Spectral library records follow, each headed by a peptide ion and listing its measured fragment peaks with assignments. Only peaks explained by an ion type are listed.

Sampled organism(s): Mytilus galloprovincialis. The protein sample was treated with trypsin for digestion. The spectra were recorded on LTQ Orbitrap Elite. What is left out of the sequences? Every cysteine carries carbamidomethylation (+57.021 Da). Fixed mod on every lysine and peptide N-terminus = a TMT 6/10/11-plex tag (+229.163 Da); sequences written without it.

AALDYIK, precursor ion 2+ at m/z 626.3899
136.076 17 imm Y
230.170 100 intact tag
273.213 13 a1
301.207 20 b1
344.250 6 a2
372.244 16 b2
376.276 55 y1
485.330 9 b3
489.360 8 y2
600.356 55 b4
652.424 26 y3
735.423 10 a5
763.418 34 b5
767.448 9 y4
876.502 6 b6
880.534 7 y5
951.574 17 y6
Confidence: very strong, 99%